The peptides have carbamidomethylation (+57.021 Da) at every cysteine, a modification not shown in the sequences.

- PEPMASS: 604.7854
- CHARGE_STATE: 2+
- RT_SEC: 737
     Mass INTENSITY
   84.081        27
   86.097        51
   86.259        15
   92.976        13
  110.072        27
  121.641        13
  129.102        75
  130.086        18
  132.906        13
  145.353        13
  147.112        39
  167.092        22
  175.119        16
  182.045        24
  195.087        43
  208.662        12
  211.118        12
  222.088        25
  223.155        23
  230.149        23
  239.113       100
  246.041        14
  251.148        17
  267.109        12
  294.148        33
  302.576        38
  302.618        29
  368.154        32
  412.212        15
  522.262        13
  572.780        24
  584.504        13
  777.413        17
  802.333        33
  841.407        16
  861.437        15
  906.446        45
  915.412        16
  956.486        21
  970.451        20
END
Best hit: THEYAEAIM(ox)K (99%)
Modified residues: oxidation on M9 | Intensity explained: 56% | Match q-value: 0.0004 | Source protein: Isocitrate dehydrogenase [NAD] subunit 2, mitochondrial (ASPBRDRAFT_511333, A0A1L9UPW0) | Protein positions: 374-383 | Observed mass: 1207.556 Da | Order taken from the database: T1-H2, Y4-A7
Assignments: imm K-NH3 at 84.081, imm L/I at 86.097, imm H at 110.072, y(1)-H2O at 129.102, y(1)-NH3 at 130.086, y(1) at 147.112, a(2) at 211.118, y(2)-CH4SO at 230.149, b(2) at 239.113, HE internal at 267.109, y(2) at 294.148, b(3) at 368.154, precursor-CH4SO(2+) at 572.780, y(7)-CH4SO at 777.413, b(7) at 802.333, y(7) at 841.407, b(8) at 915.412, y(8) at 970.451

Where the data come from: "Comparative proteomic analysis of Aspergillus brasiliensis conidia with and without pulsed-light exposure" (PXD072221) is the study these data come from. The sample is from Aspergillus brasiliensis CBS 101740. Sample details: strain: CBS 101740; material: conidia; treatment: untreated control; dose: 0 J/cm2. Peptides were produced with trypsin as the protease. Acquisition was done on Q Exactive HF.